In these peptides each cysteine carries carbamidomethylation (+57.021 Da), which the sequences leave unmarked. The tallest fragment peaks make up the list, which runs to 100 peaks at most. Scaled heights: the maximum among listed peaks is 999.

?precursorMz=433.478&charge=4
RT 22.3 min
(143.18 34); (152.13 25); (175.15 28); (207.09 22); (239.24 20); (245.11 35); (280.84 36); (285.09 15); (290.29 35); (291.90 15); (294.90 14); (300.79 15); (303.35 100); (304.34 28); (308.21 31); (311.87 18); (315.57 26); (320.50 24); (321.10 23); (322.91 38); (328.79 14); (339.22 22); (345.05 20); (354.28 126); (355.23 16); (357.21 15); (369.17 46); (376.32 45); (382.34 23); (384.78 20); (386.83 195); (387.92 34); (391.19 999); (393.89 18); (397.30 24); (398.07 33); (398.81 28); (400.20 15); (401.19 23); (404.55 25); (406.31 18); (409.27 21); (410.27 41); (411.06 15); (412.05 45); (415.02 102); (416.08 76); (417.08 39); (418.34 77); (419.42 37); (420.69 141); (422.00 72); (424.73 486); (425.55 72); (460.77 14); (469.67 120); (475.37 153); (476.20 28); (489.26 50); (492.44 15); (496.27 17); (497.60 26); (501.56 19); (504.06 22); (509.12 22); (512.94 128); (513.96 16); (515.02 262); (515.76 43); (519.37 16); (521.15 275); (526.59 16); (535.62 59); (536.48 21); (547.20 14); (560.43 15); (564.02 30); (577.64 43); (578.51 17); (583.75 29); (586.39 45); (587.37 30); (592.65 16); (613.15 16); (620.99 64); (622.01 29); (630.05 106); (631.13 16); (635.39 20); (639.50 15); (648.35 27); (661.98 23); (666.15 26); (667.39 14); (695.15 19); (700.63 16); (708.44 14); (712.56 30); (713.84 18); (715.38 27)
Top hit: GLHTGSLKDDFAADKR, 99%
Mods: none
Chemical formula: C74H119N23O25
Calculated mass: 1729.8747 Da
Intensity explained: 39%
Neutral mass: 1729.883 Da
Order not fixed by the main ion series: G1-L2, G5-D10, F11-A12
What each peak is: 175.15 (y1), 303.35 (y2), 308.21 (b3), 354.28 (y6²⁺), 391.19 (b4-H2O or b11³⁺), 409.27 (b4), 415.02 (b12³⁺), 418.34 (y3), 469.67 (y8²⁺ or y13-H2O³⁺), 475.37 (y13³⁺), 489.26 (y4), 512.94 (b10²⁺), 521.15 (y14³⁺)

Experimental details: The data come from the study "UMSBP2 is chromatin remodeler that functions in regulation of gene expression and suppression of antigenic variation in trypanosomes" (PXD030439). The sample derives from Trypanosoma brucei. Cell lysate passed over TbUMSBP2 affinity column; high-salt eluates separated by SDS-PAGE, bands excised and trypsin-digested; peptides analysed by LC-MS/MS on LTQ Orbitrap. Experimental condition: material: cell lysate; treatment: affinity pull-down with TbUMSBP2 bait; extract: high-salt eluate, SDS-PAGE gel band, tryptic digest. Cleaved with trypsin. Measured on LTQ Orbitrap (CID). Fragments were measured at unit resolution, so match them within 0.5 m/z.